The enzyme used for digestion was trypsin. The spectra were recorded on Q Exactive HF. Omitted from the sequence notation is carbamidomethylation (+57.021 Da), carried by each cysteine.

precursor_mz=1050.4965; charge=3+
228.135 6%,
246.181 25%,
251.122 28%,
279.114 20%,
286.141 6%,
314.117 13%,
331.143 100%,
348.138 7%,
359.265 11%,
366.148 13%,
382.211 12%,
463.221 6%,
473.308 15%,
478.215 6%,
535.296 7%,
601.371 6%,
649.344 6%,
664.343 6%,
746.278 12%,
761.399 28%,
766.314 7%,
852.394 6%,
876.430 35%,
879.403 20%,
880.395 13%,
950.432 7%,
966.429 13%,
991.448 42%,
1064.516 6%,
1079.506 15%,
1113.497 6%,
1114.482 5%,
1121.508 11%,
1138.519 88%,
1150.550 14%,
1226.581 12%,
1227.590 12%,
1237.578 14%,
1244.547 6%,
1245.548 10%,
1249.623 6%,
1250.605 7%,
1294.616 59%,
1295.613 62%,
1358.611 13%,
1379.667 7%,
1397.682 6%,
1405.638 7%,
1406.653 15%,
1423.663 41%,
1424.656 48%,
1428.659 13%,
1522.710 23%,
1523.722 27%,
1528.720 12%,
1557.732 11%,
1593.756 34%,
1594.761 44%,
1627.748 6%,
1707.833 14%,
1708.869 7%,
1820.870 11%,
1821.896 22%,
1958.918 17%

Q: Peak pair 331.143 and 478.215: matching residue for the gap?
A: The peaks are 147.072 apart, matching phenylalanine (F) with residue mass 147.068.

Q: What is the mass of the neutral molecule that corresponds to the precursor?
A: A neutral mass of 3148.468 Da follows from (m/z − 1.00728) × 3.

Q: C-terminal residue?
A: K (lysine).

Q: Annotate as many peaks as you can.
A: 246.181 = y2 +VK, 359.265 = y3 +L, 473.308 = y4 +N, 601.371 = y5 +Q, 761.399 = y6 +C, 876.430 = y7 +D, 991.448 = y8 +D, 1138.519 = y9 +F, 1237.578 = y10 +V, 1294.616 = y11 +G, 1423.663 = y12 +E, 1522.710 = y13 +V, 1593.756 = y14 +A, 1820.870 = y16 +NI, 331.143 = b3 +AQM, 478.215 = b4 +F, 1627.748 = b15, 1121.508 = y9-17, 1405.638 = y12-18, 1406.653 = y12-17, 1227.590 = y22-18^2, 314.117 = b3-17, 228.135 = int(NI), 251.122 = int(MF-28), 279.114 = int(MF), 286.141 = int(VEG), 348.138 = int(MFS-18), 366.148 = int(MFS), 463.221 = int(FSLD), 1295.613 = y11+i, 1424.656 = y12+i, 1523.722 = y13+i, 1594.761 = y14+i

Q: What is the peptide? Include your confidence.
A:
- AQMFSLDDANVHNIAVEGVFDDCQNLVK 99%

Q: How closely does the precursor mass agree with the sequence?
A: The error is +2.6 ppm relative to the theoretical m/z of 1050.4937.